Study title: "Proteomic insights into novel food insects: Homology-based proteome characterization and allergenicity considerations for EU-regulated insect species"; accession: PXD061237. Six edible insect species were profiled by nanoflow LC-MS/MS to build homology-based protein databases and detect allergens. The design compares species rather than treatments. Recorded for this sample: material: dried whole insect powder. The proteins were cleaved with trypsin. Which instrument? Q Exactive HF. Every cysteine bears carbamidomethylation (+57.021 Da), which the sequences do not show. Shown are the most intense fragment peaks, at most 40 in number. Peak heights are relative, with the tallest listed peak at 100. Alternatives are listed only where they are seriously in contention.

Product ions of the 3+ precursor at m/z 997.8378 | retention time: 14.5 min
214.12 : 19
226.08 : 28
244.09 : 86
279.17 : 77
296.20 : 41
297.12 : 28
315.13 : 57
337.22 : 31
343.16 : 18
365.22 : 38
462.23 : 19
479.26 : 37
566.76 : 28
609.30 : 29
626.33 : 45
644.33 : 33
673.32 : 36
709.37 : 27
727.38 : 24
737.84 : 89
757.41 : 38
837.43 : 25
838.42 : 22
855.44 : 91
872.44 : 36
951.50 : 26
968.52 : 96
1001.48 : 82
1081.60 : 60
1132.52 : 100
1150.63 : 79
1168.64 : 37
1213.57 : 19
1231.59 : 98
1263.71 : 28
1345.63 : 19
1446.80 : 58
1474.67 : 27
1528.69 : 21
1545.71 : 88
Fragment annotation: {"214.12": "internal VN", "226.08": "internal NE-H2O", "244.09": "internal NE", "279.17": "y2", "297.12": "internal NEA-H2O", "315.13": "internal NEA", "343.16": "internal VNE", "365.22": "internal PGPI", "479.26": "internal PGPIN", "566.76": "b10++", "626.33": "internal PGPINF", "644.33": "b6", "673.32": "b12++", "737.84": "b13++", "757.41": "b7", "872.44": "b8", "1001.48": "b9", "1132.52": "b10", "1213.57": "b11-H2O", "1231.59": "b11", "1345.63": "b12", "1446.80": "y13", "1474.67": "b13", "1528.69": "b14-NH3", "1545.71": "b14"}
Call: LASDKELDEMVNEAPGPINFTQLLSLF, 90%
Modified residues: none; Elemental formula: C134H211N31O44S; Theoretical neutral mass: 2990.4947 Da; Precursor mass error: -1.0 ppm; Cleavages seen: 10 of 26; Cleavage: one end was not made by the enzyme; Stretches of unproven order: L1-E6, P15-S25, L26-F27